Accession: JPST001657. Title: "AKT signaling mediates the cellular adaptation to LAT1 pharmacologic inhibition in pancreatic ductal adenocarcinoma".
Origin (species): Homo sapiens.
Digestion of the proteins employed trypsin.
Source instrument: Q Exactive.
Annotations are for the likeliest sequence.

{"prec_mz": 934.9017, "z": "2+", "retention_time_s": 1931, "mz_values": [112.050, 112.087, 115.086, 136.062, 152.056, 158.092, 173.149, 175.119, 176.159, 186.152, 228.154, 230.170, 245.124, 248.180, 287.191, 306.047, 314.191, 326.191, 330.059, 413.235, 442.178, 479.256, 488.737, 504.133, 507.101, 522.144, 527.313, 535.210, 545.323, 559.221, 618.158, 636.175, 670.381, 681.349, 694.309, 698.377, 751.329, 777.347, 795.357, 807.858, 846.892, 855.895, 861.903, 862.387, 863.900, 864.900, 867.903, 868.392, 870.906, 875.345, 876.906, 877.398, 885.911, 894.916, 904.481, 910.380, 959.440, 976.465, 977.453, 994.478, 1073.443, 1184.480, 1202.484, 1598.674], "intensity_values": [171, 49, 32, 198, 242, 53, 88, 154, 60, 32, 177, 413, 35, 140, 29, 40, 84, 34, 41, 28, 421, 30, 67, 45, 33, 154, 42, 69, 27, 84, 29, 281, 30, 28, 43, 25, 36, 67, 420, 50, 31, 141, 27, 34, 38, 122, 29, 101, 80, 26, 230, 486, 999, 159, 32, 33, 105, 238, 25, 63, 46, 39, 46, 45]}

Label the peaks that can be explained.
y1 +R	175.119
y8	694.309
y9 +T	795.357
y10 +D	910.380
y11 +Y	1073.443
y12 +E	1202.484
b1 +[TMT6plex]-G	287.191
y1-NH3	158.092
y2-NH3	245.124
y9-H2O	777.347
y12-H2O	1184.480
b3-H3PO4	413.235
b5-H3PO4	698.377
b7-H3PO4	976.465
prec-H3PO4^2	885.911
imm R-NH3	112.087
cleaved tag	230.170

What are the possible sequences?
[TMT6plex]-GGS[Phospho]REYDTGGGSSSSR
Reliability: 99%

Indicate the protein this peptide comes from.
RNA-binding protein 15 (RBM15, Q96T37), residues 107 to 122.